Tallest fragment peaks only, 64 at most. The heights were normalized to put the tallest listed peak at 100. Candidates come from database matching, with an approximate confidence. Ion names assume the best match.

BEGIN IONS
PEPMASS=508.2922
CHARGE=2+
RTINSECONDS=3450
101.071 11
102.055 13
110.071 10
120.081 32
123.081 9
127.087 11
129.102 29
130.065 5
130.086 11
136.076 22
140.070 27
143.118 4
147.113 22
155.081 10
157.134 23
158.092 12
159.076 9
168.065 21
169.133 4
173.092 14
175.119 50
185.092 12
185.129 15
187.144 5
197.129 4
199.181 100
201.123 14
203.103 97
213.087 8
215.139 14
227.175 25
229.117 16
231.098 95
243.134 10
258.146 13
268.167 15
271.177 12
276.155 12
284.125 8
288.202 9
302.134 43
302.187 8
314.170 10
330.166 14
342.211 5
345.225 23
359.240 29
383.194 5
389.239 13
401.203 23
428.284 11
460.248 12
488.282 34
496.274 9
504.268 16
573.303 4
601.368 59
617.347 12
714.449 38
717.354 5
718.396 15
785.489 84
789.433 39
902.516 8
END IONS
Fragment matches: {"immonium E": 102.055, "int. AL-CO": 157.134, "y1-NH3": 158.092, "y1": 175.119, "int. AL": 185.129, "a2": 203.103, "b2-H2O": 213.087, "int. IE-CO": 215.139, "b2": 231.098, "int. IE": 243.134, "y2-NH3": 271.177, "b3-H2O": 284.125, "y2": 288.202, "b3": 302.134, "int. EAL": 314.170, "y3-NH3": 342.211, "y3": 359.240, "y4": 488.282, "y5": 601.368, "y6": 714.449, "y7": 785.489}
Interpretation: TEALIEALR
Posterior probability: 99%
Elemental formula: C44H78N12O15
Calculated monoisotopic mass: 1014.5710 Da
Cleavages seen: 7 of 8
Organism: Phaeodactylum tricornutum
Measured neutral mass: 1014.570 Da
Further peaks fit a co-eluting peptide: LLATLDLEK (2+), giving y1 147.113, b2 227.175, y2 276.155, y3 389.239, y4 504.268, y5 617.347, y6 718.396, y7 789.433, y8 902.516

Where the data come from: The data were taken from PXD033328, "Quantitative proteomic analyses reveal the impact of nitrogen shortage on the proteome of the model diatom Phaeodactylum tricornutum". Taxonomy: Phaeodactylum tricornutum. Sample details: strain: Pt1 CCMP2561; material: cells; time: 7 days. The digest was prepared with trypsin. Mass spectrometer Q Exactive HF, fragmentation HCD.